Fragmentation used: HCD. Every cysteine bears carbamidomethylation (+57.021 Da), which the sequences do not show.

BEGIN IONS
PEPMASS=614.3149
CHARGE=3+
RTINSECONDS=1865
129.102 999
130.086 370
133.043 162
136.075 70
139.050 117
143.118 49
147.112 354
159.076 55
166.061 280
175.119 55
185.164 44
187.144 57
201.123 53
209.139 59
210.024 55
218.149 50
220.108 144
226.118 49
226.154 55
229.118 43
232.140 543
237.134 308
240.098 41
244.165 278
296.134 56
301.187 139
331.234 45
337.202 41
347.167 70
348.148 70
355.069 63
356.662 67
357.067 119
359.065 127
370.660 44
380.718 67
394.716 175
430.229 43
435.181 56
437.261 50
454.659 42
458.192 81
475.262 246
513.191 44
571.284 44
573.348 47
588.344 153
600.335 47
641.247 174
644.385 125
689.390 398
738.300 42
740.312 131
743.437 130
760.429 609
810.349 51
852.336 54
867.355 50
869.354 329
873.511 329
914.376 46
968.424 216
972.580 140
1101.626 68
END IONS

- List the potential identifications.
  THCNQVEVIATLKDGR
Probability correct: 0.99

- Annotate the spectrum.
  175.12 [y1]; 232.14 [y2]; 347.17 [y3]; 475.26 [y4]; 588.34 [y5]; 689.39 [y6]; 760.43 [y7]; 380.72 [y7^2]; 873.51 [y8]; 437.26 [y8^2]; 972.58 [y9]; 1101.63 [y10]; 513.19 [b4]; 641.25 [b5]; 740.31 [b6]; 370.66 [b6^2]; 869.35 [b7]; 435.18 [b7^2]; 968.42 [b8]; 201.12 [int(VE-CO)]; 229.12 [int(VE)]; 133.04 [imm. C(cam)]

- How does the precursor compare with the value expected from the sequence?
  By calculation the m/z is 614.3160, which means an error of -1.8 ppm.

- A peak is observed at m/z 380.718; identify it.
  m/z 380.718 represents y7^2, namely the last 7 residues (ATLKDGR), charge 2+.

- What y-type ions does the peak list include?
  y1, y2, y3, y4, y5, y6, y7, y8, y9 and y10.